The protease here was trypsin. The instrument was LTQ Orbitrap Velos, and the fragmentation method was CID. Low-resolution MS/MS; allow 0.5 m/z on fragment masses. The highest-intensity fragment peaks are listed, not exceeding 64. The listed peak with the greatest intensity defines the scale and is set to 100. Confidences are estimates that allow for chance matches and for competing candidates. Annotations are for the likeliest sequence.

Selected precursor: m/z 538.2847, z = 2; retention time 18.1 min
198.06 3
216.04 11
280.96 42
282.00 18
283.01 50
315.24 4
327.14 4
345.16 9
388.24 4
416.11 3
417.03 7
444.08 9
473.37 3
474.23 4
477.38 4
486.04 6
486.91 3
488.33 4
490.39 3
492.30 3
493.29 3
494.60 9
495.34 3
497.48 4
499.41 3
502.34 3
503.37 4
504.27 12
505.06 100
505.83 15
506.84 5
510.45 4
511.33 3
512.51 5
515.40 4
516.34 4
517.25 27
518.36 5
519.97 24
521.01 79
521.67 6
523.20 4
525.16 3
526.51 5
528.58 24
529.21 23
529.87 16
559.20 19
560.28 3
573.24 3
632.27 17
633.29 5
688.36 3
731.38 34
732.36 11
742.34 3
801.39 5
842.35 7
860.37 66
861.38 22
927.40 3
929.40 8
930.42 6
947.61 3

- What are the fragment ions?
  - y3, 388.24
- y4, 517.25
- y5, 632.27
- y6, 731.38
- y7, 860.37
- y8^2, 494.60
- b2, 216.04
- b3, 345.16
- b4, 444.08
- b5, 559.20
- b6, 688.36
- b7, 801.39
- b8, 929.40
- y7-H2O, 842.35
- b2-H2O, 198.06
- b3-H2O, 327.14
- p-H2O^2, 529.21
- y4+i, 518.36
- b5+i, 560.28
- y5+i, 633.29
- y6+i, 732.36
- y7+i, 861.38
- b8+i, 930.42

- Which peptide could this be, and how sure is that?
  SKEVDELQK
Confidence: 0.99

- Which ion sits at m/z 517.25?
  m/z 517.25 is y4: the last 4 residues (ELQK), charge 1+.

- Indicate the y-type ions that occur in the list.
  y3, y4, y5, y6, y7 and y8.

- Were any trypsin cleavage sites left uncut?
  After K2; 1 in total.

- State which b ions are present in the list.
  b2, b3, b4, b5, b6, b7 and b8.